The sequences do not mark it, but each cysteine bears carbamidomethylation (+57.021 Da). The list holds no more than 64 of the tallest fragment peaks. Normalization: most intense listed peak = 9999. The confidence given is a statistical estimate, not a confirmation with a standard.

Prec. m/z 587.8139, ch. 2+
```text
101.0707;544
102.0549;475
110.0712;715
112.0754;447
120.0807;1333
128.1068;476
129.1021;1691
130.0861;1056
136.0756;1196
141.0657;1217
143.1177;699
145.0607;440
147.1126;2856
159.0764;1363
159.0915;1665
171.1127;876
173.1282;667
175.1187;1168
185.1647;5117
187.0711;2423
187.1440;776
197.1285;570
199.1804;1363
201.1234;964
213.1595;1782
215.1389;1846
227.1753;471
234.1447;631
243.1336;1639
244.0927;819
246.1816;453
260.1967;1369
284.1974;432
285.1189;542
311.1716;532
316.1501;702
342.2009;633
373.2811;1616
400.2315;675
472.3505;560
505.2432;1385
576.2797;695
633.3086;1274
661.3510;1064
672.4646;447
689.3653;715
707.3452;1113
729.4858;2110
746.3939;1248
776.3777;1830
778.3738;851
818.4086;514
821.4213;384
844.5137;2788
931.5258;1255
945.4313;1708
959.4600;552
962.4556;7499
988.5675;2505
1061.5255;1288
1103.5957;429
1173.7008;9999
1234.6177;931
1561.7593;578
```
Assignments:
mz,ion
110.07,immonium H
136.08,immonium Y
173.13,a2
175.12,y1
201.12,b2
316.15,b3
633.31,y5
746.39,y6
Best hit: LSDILSYAHR (probable)
Elemental formula: C52H83N15O16; Theoretical neutral mass: 1173.6142 Da; Share of listed intensity explained: 9%; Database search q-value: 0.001; Measured neutral mass: 1173.613 Da; Stretches of unproven order: L1-S2, S6-H9
Apparently also in the isolation window: ADGSDGSLVLIK [z=2] - y1 147.11, b2 187.07, b3 244.09, y2 260.20, y3 373.28, y4 472.35, y6 672.46, y7 729.49, y8 844.51, y10 988.57, y11 1103.60

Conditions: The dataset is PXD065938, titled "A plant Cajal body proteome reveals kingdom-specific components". Organism of origin: Nicotiana benthamiana. The study isolates plant Cajal bodies from Nicotiana benthamiana leaves by fluorescence-activated nuclei and particle sorting of coilin-GFP-labelled particles and profiles them by label-free proteomics against nuclear input and negative-control samples. TurboID proximity labelling with Cajal body proteins as baits, against free TurboID, complements the isolated proteome. The deposited runs are search-engine peak list partitions, each pooling spectra from all samples of one experiment. Recorded for this sample: material: leaf nuclear fractions and isolated Cajal bodies; extract: fluorescence-activated sorted nuclei and particles, crosslink reversed; method: label-free, Orbitrap Exploris 480, top20 HCD; pooled peak list. The proteins had been digested by trypsin. Fragment m/z values are singly charged equivalents where a charge could be assigned, and as recorded otherwise.